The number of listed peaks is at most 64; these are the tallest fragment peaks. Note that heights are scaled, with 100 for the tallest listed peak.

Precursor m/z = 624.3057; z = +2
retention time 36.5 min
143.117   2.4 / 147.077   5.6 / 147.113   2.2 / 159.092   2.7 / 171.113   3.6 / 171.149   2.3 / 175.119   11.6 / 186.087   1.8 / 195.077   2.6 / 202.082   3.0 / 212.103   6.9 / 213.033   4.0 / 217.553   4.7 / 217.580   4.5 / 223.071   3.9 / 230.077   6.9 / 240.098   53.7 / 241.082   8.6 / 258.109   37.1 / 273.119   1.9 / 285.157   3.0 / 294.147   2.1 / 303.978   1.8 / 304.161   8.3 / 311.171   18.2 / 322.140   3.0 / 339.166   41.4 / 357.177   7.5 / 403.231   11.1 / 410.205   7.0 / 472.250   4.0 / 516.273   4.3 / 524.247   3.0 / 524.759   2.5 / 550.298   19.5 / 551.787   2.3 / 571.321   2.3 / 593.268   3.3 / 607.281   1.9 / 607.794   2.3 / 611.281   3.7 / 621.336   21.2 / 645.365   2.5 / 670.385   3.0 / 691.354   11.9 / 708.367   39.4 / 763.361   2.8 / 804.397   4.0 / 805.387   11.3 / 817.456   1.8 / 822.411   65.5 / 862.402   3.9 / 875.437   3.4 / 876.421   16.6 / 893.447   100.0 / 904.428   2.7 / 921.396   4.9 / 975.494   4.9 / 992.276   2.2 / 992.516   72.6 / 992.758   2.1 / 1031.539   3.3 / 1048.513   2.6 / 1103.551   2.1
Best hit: AGGDGGYVVPEAR
How sure: fair, 70%
Competing matches: RADRHSDFSR with an M+1 precursor [speculative, 10%]
More than one peptide fits the precursor and some of the fragments.
Observed mass: 1246.597 Da
Ion assignments for the leading candidate:
| m/z | ion |
|---|---|
| 175.119 | y1+ |
| 472.250 | y4+ |
| 571.321 | y5+ |
| 670.385 | y6+ |
| 186.087 | b3+ |

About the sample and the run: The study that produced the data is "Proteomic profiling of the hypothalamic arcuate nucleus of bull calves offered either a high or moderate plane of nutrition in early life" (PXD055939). The sample under study is from Bos taurus. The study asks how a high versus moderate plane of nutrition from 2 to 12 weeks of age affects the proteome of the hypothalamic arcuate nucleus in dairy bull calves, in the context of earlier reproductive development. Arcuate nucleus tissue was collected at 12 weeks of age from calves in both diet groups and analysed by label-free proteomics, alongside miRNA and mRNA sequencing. The sample: material: hypothalamic arcuate nucleus. The proteins underwent trypsin digestion. These are HCD spectra acquired on Q Exactive HF.